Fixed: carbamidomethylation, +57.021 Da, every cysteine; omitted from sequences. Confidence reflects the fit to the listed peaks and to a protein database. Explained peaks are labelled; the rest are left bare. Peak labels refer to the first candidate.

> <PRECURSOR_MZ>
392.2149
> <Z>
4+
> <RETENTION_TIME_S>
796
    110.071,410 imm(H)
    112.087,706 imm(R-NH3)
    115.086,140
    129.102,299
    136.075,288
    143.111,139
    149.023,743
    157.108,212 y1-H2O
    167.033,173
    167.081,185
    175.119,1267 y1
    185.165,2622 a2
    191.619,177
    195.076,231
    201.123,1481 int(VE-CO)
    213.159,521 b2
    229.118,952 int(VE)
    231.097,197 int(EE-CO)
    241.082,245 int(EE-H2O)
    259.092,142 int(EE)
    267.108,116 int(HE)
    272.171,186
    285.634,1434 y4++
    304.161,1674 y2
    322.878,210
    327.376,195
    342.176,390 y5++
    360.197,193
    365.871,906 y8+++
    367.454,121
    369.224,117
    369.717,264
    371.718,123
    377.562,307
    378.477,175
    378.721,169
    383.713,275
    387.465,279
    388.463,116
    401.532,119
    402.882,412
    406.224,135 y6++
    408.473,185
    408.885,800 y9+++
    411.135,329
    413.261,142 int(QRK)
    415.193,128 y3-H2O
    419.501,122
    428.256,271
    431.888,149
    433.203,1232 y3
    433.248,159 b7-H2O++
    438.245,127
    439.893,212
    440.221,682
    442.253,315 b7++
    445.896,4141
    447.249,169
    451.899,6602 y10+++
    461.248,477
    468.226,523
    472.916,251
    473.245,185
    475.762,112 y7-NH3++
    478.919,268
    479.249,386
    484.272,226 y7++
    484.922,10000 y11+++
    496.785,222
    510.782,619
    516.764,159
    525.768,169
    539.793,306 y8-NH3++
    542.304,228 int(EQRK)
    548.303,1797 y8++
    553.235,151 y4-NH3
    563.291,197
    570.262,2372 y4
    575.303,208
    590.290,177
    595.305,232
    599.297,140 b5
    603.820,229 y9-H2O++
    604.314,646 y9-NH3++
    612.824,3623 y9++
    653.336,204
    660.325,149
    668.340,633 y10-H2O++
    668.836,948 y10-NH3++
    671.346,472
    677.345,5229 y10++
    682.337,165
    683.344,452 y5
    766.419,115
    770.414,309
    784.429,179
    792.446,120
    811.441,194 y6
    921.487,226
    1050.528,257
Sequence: IVEEQRKIHEER - 99%
PTMs: none
Formula: C66H112N22O22
Calculated monoisotopic mass: 1564.8322 Da
Explained intensity: 73%
Cleavages seen: 11 of 11

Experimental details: Origin (species): Homo sapiens. Sample details: strain: HEK293T; material: cells. Protein digestion was performed with trypsin. The experiment used HCD for fragmentation.